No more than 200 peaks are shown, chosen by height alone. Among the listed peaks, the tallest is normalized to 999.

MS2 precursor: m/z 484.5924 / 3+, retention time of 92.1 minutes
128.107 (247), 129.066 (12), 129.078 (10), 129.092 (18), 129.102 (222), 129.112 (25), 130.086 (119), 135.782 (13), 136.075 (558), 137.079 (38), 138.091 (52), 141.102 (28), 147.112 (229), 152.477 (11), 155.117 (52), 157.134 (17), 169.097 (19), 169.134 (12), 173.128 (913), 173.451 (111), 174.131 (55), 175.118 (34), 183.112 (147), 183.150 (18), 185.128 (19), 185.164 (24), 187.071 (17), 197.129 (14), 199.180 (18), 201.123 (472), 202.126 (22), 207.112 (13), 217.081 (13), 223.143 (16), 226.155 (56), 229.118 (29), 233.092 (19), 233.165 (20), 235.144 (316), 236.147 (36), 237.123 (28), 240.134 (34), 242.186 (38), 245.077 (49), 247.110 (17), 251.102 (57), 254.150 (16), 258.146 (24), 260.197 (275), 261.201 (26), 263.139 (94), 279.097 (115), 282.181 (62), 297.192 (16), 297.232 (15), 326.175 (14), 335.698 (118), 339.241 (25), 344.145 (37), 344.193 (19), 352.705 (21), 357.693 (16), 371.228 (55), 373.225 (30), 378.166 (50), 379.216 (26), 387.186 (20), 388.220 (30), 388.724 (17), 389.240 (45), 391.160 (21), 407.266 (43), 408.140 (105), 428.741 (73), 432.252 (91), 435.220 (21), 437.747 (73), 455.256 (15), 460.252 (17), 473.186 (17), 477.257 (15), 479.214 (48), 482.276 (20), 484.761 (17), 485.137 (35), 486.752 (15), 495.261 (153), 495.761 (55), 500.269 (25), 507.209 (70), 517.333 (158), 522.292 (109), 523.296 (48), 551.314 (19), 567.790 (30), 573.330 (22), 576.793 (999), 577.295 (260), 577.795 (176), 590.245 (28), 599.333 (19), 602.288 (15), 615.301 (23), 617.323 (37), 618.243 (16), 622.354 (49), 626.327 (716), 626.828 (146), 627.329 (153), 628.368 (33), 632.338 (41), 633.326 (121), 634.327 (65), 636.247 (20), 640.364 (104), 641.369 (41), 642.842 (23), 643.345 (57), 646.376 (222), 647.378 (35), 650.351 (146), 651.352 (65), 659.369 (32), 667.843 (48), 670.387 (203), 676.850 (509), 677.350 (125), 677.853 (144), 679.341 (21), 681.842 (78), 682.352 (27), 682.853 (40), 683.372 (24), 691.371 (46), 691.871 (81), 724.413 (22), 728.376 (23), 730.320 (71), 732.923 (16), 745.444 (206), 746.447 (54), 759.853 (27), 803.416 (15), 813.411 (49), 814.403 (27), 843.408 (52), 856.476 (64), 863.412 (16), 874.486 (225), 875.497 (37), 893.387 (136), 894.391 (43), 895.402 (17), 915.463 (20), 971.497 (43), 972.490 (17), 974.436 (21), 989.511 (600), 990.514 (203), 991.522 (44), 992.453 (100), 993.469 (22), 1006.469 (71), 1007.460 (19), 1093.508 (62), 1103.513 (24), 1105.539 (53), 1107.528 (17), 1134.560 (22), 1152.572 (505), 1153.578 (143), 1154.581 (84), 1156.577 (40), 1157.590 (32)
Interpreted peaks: 147.112 is y1+ +K | 260.197 is y2+ +I | 389.240 is y3+ +E | 517.333 is y4+ +K | 646.376 is y5+ +E | 745.444 is y6+ +V | 373.225 is y6++ | 874.486 is y7+ +E | 437.747 is y7++ | 989.511 is y8+ +D | 495.261 is y8++ | 1152.572 is y9+ +Y | 576.793 is y9++ | 626.327 is y10++ +V | 676.850 is y11++ +T | 201.123 is b2+ +VT | 129.102 is y1-H2O+ | 130.086 is y1-NH3+ | 242.186 is y2-H2O+ | 371.228 is y3-H2O+ | 628.368 is y5-H2O+ | 856.476 is y7-H2O+ | 428.741 is y7-H2O++ | 971.497 is y8-H2O+ | 486.752 is y8-NH3++ | 1134.560 is y9-H2O+ | 567.790 is y9-H2O++ | 617.323 is y10-H2O++ | 667.843 is y11-H2O++ | 183.112 is b2-H2O+ | 282.181 is b3-H2O+ | 173.128 is a2+ | 217.081 is internal-DE-CO | 229.118 is internal-EV | 235.144 is internal-VY-CO | 240.134 is internal-EK-H2O | 245.077 is internal-DE | 251.102 is internal-YD-CO | 258.146 is internal-EK | 263.139 is internal-VY | 279.097 is internal-YD | 344.145 is internal-DEV | 378.166 is internal-VYD | 387.186 is internal-EKE | 408.140 is internal-YDE | 473.186 is internal-DEVE | 479.214 is internal-TVYD | 500.269 is internal-EKEI | 507.209 is internal-VYDE | 136.075 is imm(Y) | 137.079 is imm(Y) iso1 | 174.131 is a2+ iso1 | 202.126 is b2+ iso1 | 236.147 is internal-VY-CO iso1 | 261.201 is y2+ iso1 | 495.761 is y8++ iso1 | 577.295 is y9++ iso1 | 577.795 is y9++ iso2 | 626.828 is y10++ iso1 | 627.329 is y10++ iso2 | 647.378 is y5+ iso1 | 677.350 is y11++ iso1 | 677.853 is y11++ iso2 | 746.447 is y6+ iso1 | 990.514 is y8+ iso1 | 991.522 is y8+ iso2 | 1153.578 is y9+ iso1 | 1154.581 is y9+ iso2
Possible identities:
#1 VTVYDEVEKEIK (very strong)
Mods: none | Chemical formula: C65H106N14O23 | Calculated monoisotopic mass: 1450.7555 Da | Error: -0.1 ppm | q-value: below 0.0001

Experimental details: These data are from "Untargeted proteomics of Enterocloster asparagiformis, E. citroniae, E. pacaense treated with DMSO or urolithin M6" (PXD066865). Anaerobic cultures treated 4 h with 50 µM urolithin M6 or DMSO; cells pelleted, PBS-washed, sonicated in Tris/NaCl lysis buffer with protease inhibitors; soluble proteins analysed by untargeted LC-MS/MS on an Orbitrap Fusion. Experimental condition: material: cell lysate; treatment: vehicle (DMSO); time: 4 h. Protease: trypsin. Run on Orbitrap Fusion.